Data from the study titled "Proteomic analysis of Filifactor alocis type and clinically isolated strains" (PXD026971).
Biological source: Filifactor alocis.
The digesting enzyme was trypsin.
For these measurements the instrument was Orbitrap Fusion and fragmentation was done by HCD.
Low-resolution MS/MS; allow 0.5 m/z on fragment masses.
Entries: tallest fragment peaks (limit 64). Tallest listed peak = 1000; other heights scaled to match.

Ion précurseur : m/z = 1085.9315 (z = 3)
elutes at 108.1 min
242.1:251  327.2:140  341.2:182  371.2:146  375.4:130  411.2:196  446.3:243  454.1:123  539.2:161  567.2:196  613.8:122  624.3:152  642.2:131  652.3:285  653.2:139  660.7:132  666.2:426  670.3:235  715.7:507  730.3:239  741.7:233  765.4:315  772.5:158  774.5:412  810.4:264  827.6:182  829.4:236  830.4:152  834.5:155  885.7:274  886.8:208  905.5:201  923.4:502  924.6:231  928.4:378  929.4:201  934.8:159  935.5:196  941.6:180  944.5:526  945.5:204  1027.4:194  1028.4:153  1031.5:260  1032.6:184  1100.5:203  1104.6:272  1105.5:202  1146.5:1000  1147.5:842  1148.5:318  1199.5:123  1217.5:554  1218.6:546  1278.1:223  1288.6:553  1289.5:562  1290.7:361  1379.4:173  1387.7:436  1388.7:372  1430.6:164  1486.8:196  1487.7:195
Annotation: 242.1 (y2-H2O), 371.2 (a4 or b8^2), 446.3 (y4), 652.3 (b7-H2O), 653.2 (b7-H2O M+1), 670.3 (b7), 774.5 (y7), 810.4 (b9-H2O), 885.7 (b17^2), 923.4 (b10-H2O), 924.6 (b10-H2O M+1), 935.5 (b18^2), 941.6 (b10), 944.5 (y9), 945.5 (y9 M+1), 1031.5 (y10), 1032.6 (y10 M+1), 1104.6 (b11), 1105.5 (b11 M+1), 1146.5 (y11), 1147.5 (y11 M+1), 1199.5 (y12-H2O), 1217.5 (y12), 1288.6 (y13), 1387.7 (y14), 1388.7 (y14 M+1), 1486.8 (y15), 1487.7 (y15 M+1)
Proposed peptides: {"VEGLATVASIYPEVIQVVVAADSGINTIADLK": "99%"}
Modified residues: none | Precursor mass error: +2.4 ppm | Bond coverage: 12 of 31 | From protein: TRAP transporter solute receptor, TAXI family (HMPREF0389_00704, D6GPT1) | Measured neutral mass: 3254.773 Da | Residues whose order the peaks leave open: V1-V7, A8-I10, P12-V17, G24-I25, N26-I28, A29-K32